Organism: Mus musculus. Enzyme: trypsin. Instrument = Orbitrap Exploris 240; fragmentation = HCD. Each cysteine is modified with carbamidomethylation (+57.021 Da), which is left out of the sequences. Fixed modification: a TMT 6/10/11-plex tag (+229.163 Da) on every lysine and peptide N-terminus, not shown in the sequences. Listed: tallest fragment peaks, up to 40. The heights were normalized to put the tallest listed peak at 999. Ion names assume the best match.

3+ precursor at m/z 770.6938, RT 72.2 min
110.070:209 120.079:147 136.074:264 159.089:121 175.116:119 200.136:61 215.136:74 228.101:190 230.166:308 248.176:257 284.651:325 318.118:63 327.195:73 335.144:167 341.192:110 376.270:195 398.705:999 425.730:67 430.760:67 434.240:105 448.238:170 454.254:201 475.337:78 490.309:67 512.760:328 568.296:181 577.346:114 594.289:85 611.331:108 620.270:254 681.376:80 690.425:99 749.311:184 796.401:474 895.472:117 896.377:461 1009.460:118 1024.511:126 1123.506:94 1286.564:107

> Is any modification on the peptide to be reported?
Yes, it carries deamidation on N5.

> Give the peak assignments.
{"110.07": "imm H", "120.08": "imm F", "136.07": "imm Y", "175.12": "y1", "230.17": "cleaved tag", "284.65": "b3²⁺", "318.12": "y2-NH3", "335.14": "y2", "341.19": "b4²⁺", "398.71": "b5²⁺", "448.24": "b6²⁺", "454.25": "b2", "512.76": "b7²⁺", "568.30": "b3", "594.29": "b8²⁺", "620.27": "y5", "681.38": "b4", "749.31": "y6", "796.40": "b5", "895.47": "b6", "896.38": "y7", "1009.46": "y8", "1024.51": "b7", "1123.51": "y9", "1286.56": "y10"}

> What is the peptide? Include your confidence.
SHNLN[Deamidated]VEYNIFEGVECR (confidence 99%)

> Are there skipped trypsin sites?
None were missed.

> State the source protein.
Dihydropyrimidinase-related protein 4 (Dpysl4, O35098), residues 424 to 440.

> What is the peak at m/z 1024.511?
That's b7 at m/z 1024.511, in other words the first 7 residues (SHNLNVE), charge 1+.